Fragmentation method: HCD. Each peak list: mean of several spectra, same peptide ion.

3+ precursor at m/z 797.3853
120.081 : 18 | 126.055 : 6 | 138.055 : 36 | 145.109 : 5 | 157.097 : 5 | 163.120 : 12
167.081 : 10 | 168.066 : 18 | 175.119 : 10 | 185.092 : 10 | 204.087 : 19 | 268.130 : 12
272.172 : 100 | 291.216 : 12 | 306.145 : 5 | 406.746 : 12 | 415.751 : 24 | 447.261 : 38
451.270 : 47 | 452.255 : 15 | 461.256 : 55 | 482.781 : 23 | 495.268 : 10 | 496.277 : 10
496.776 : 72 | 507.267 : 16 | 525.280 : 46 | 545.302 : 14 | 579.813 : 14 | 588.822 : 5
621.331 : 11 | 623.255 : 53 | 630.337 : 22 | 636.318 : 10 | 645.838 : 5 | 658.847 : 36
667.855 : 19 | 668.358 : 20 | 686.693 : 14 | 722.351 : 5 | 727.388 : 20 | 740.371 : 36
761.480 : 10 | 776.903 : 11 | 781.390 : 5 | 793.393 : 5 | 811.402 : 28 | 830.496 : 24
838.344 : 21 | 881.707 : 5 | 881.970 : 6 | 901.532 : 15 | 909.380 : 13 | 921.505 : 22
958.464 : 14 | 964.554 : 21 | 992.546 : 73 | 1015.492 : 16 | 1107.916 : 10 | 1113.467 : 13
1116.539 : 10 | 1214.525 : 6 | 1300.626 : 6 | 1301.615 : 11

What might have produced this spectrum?
* (itraq4)-K(itraq4)LSGSC(cam)APSTGFASQPSS(ph)PR	probable

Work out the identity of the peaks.
ion	m/z
immonium F	120.081
intact tag	145.109
int PS-CO	157.097
int PS-H2O	167.081
y1	175.119
int PS	185.092
y2	272.172
int TGF	306.145
b6-H2O++	452.255
b6++	461.256
b7++	496.776
y5-H3PO4	525.280
b8++	545.302
b9-H2O++	579.813
b9++	588.822
y5	623.255
b10-H2O++	630.337
b11-H2O++	658.847
b11++	667.855
b11++ isotope	668.358
y7-H3PO4	740.371
b5	761.480
b13++	776.903
y8-H3PO4	811.402
y7	838.344
y8	909.380
b6	921.505
y9-H3PO4	958.464
a7	964.554
b7	992.546
y10-H3PO4	1015.492
y10	1113.467
y11-H3PO4	1116.539
y11	1214.525
y13-H3PO4	1300.626

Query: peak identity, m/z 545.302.
m/z 545.302: b8++, the first 8 residues (KLSGSCAP), charge 2+.